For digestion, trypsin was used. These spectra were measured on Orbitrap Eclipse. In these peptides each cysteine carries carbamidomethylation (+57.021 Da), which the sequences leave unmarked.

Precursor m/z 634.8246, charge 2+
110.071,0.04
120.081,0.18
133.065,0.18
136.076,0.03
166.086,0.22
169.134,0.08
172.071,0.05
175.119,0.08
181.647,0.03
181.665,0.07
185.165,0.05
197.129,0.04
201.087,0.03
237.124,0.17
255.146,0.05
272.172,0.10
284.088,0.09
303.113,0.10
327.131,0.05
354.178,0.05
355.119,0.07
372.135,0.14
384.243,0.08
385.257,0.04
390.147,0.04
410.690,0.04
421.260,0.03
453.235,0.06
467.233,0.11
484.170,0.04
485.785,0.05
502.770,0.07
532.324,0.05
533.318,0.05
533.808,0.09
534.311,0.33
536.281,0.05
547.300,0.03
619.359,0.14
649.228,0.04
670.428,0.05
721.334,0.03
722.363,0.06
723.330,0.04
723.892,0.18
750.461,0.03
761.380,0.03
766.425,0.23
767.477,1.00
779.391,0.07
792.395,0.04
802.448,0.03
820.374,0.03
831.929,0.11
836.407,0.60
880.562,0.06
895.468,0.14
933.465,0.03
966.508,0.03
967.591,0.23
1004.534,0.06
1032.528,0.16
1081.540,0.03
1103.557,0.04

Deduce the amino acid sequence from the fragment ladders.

The uncharged mass of the precursor at m/z 634.8246 (2+) is 1267.635 Da.

b series read N-terminus first; origin at a proton (1.007):
b ion 421.260: +420.253 = a gap, not read here
b ion 536.281: +115.021 = D
b ion 722.363: +186.082 = W
b ion 779.391: +57.028 = G
b ion 836.407: +57.016 = G
b ion 933.465: +97.058 = P
b ion 1032.528: +99.063 = V
b ion 1103.557: +71.029 = A
The last b ion falls 147.07 short of MH+ minus water, which corresponds to F

Partial sequence: [420.253]DWGGPVAF.

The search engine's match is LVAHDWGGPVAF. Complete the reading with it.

- LVAH: calculated 420.249, observed 420.253
Whole peptide: calculated 1267.635 Da, measured 1267.635.

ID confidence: 99%
Identified fragments:
  836.407 b8
  166.086 y1
  120.081 Imm-F
  237.124 y2
  1032.528 b10
  467.233 b9^2+
  779.391 b7
  1004.534 a10
  722.363 b6
  185.165 a2
  536.281 b5
  1103.557 b11
  110.071 Imm-H
  933.465 b9
  761.380 b7-18
  421.260 b4